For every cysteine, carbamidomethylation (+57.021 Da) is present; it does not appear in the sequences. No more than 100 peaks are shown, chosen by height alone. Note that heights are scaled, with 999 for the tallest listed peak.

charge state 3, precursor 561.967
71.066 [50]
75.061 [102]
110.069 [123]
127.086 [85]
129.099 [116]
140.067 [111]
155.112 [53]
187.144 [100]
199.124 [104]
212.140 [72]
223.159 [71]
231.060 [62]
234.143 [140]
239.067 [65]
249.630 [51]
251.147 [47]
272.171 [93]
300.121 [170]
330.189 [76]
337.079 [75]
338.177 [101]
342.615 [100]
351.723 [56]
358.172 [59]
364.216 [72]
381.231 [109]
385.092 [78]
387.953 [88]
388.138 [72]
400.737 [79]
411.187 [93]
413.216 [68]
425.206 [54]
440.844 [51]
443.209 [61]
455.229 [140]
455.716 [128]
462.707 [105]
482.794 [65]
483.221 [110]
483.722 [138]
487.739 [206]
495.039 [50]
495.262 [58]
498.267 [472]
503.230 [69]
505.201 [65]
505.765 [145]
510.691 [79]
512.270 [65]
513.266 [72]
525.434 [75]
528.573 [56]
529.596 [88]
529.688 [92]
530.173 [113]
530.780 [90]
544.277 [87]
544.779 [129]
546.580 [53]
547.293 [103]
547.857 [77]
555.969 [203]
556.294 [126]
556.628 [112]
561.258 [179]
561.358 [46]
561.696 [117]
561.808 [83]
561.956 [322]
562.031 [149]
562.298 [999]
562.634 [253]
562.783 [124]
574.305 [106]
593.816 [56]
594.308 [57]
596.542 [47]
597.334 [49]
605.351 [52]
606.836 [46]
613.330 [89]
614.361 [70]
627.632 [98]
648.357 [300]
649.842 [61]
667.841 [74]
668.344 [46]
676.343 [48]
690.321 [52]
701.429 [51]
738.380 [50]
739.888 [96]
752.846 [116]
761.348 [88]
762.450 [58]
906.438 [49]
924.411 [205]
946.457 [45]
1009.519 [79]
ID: HIVSHTPSDLVPEPR
Conf.: high, 99%
Lower-ranked matches: none
Modified residues: none
Molecular formula: C74H118N22O23
Backbone bonds with an ion: 8 of 14
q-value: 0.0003
Protein: Heterodimeric geranylgeranyl pyrophosphate synthase small subunit (L484_001146, W9RIP4)
Neutral mass: 1682.879 Da
Labelled peaks: Imm-H (110.069), a2 (223.159), b2 (251.147), y2 (272.171), PSD internal (300.121), b6++ (338.177), b9++ (487.739), y4 (498.267), PSDLV internal (512.270), b10++ (544.277), precursor-H2O+++ (555.969), precursor-NH3+++ (556.294), precursor-NH3+++ isotope (556.628), b5 (574.305), b11++ (593.816), y5 (597.334), y12++ (667.841), y12++ isotope (668.344), y9 (1009.519)

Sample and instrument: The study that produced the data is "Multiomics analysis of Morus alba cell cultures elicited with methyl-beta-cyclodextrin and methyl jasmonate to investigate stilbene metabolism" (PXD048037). Material from Morus alba was analysed. Cleavage enzyme: trypsin. Instrument: 6550 iFunnel Q-TOF LC/MS (fragmentation by CID).